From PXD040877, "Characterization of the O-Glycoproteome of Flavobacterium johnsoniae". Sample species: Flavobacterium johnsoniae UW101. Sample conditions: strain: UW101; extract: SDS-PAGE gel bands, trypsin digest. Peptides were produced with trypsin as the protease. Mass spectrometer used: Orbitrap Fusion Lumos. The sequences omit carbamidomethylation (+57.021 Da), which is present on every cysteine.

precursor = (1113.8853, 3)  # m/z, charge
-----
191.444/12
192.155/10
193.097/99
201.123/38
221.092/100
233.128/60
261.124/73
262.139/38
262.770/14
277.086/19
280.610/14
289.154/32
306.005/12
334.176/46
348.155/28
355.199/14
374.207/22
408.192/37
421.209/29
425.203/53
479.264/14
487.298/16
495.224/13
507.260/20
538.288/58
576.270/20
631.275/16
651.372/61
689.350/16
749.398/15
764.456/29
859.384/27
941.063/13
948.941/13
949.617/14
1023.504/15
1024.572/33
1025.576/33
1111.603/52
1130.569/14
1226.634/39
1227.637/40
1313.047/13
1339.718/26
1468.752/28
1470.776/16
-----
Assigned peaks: y2 (262.139); y3 (425.203); y4 (538.288); y5 (651.372); y6 (764.456); y8 (1024.572); y9 (1111.603); y10 (1226.634); y11 (1339.718); y12 (1468.752); b2 (221.092); b3 (334.176); b4 (421.209); a2 (193.097); internal LS (201.123); internal PY-CO (233.128); internal PY (261.124); internal M[Oxidation]E (277.086); internal SPY (348.155); internal PEK (355.199); internal PYI (374.207); internal PYF (408.192); internal SPYF (495.224); internal PYFV (507.260); internal PEKM[Oxidation]E (631.275); y8 iso1 (1025.576); y10 iso1 (1227.637)
Proposed peptide: GYLSPYFVTNPEKM[Oxidation]EVELDSPYILLYDK
Est. probability: 90%
Modified residues: oxidation on M14
Monoisotopic mass: 3338.6308 Da
Cleavages seen: 13 of 27
Protein match: Chaperonin GroEL (groEL, A5FIV1)
Location: 198-225